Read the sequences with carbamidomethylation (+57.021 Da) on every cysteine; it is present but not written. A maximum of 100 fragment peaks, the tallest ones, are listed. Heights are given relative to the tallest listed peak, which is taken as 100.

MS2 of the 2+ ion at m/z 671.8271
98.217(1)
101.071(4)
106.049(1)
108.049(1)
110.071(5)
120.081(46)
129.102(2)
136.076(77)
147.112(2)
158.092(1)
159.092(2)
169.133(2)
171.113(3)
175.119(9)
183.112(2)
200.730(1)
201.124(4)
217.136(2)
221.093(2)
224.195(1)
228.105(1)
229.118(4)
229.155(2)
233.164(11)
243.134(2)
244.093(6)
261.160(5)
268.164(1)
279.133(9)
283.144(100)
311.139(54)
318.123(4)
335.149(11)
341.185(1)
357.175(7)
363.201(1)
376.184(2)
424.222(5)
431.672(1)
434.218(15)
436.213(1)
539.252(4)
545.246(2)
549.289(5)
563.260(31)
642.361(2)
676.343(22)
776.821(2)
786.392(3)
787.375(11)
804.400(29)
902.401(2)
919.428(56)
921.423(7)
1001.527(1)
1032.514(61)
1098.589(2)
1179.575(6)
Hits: {"YFLDQIEVCR": "99%"}
Modifications: only the fixed ones
Elemental formula: C60H91N15O18S
Monoisotopic mass: 1341.6387 Da
Matched intensity: 90%
Protein match: Phosphatidylinositol 4,5-bisphosphate 3-kinase catalytic subunit gamma isoform (PIK3CG, P48736)
Organism: Homo sapiens
Neutral mass: 1341.640 Da
Ions assigned: y(1) at 175.119, y(2) at 335.149, y(3) at 434.218, y(4) at 563.260, y(5) at 676.343, y(6) at 804.400, y(7) at 919.428, y(8) at 1032.514, y(9) at 1179.575, b(2) at 311.139, b(3) at 424.222, b(4) at 539.252, y(1)-NH3 at 158.092, y(2)-NH3 at 318.123, y(4)-H2O at 545.246, y(6)-H2O at 786.392, y(6)-NH3 at 787.375, y(7)-NH3 at 902.401, a(2) at 283.144, internal-LD-CO at 201.124, internal-LD at 229.118, internal-FL-CO at 233.164, internal-IE at 243.134, internal-DQ at 244.093, internal-FL at 261.160, internal-LDQ at 357.175, internal-FLD at 376.184, immonium Q at 101.071, immonium F at 120.081, immonium Y at 136.076

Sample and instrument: The biological material was derived from Homo sapiens. Sample details: material: peripheral blood mononuclear cell nuclear extract; treatment: none (nuclear proteome); extract: nuclear extract, FASP digest; method: label-free, SAX fractionation; fraction: SAX pH 6. The protein sample was treated with trypsin for digestion. The fragments were produced by HCD.